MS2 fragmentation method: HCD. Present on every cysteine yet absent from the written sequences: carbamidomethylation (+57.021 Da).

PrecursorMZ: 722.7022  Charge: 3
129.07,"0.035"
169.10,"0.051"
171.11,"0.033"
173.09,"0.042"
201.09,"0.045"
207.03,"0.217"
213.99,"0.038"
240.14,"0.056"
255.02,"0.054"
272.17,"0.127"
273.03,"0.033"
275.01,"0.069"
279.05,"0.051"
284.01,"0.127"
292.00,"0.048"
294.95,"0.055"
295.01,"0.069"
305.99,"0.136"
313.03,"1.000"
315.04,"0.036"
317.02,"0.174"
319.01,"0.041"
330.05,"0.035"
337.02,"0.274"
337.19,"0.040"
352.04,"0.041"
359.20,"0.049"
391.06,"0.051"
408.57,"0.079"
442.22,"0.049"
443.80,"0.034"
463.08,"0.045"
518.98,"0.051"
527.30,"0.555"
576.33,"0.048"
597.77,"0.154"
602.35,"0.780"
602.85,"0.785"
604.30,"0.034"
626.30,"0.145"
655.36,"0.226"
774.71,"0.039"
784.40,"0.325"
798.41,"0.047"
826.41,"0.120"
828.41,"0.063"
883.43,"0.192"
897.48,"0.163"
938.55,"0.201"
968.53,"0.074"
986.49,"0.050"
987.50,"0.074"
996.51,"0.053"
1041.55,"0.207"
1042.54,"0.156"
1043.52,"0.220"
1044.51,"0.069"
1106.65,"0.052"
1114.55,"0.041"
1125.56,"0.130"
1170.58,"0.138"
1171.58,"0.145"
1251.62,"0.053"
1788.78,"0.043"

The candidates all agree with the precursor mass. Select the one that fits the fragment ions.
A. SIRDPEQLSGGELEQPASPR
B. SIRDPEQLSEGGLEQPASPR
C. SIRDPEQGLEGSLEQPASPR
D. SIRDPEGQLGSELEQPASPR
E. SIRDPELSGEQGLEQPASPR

C (SIRDPEQGLEGSLEQPASPR).

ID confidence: 0.99
Interpreted peaks: 272.17 -> y2; 359.20 -> y3; 442.22 -> b8++; 527.30 -> y5; 626.30 -> b12-H2O++; 655.36 -> y6; 784.40 -> y7; 826.41 -> b7; 883.43 -> b8; 897.48 -> y8; 968.53 -> a9; 987.50 -> b19-H2O++; 996.51 -> b9; 1041.55 -> y10; 1125.56 -> b10; 1170.58 -> y11; 1171.58 -> y11 iso1; 1251.62 -> b12-H2O